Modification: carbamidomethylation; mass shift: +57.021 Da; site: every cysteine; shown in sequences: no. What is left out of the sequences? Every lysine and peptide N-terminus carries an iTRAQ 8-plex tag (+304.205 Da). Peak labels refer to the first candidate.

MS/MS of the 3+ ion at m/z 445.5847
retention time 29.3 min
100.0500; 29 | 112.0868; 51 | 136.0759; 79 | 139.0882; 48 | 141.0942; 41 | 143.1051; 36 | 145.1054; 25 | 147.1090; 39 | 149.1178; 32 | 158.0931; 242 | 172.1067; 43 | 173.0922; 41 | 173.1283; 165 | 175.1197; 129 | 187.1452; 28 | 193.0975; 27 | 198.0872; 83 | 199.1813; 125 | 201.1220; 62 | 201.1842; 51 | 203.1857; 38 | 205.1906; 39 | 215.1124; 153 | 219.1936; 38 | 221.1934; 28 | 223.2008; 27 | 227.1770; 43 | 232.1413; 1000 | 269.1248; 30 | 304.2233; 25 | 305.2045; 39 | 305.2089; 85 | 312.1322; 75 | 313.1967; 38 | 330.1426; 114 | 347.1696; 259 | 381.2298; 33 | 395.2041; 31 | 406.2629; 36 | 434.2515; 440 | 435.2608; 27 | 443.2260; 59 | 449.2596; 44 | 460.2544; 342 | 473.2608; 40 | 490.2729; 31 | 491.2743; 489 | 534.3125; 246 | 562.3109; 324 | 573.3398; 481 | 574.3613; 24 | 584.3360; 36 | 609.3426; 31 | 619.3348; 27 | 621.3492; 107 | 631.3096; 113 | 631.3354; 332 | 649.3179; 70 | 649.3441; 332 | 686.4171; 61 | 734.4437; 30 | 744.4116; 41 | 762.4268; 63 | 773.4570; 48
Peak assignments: 112.0868 imm. R-NH3, 158.0931 y1-NH3, 173.1283 internal SI-CO, 175.1197 y1, 199.1813 internal IL-CO, 201.1220 internal SI, 215.1124 y2-NH3, 227.1770 internal IL, 232.1413 y2, 330.1426 y3-NH3, 347.1696 y3, 406.2629 a1, 434.2515 b1, 443.2260 y4-NH3, 460.2544 y4, 473.2608 b2-H2O, 491.2743 b2, 534.3125 a3, 562.3109 b3, 573.3398 y5, 621.3492 a4, 631.3354 b4-H2O, 649.3441 b4, 686.4171 y6, 744.4116 b5-H2O, 762.4268 b5, 773.4570 y7
Interpretation: EGASILLDGR (confidence 99%)
Mods: only the fixed ones; Chemical formula: C50[13C]7H99N16[15N]O19; Error: -13.9 ppm; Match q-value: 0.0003; Measured neutral mass: 1333.732 Da

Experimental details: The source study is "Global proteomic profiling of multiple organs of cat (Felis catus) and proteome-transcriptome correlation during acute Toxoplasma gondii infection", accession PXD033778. The sample comes from Felis catus. Conditions of this sample: time: 7 days post-infection. enzyme=trypsin. Tandem mass spectra were obtained on TripleTOF 5600.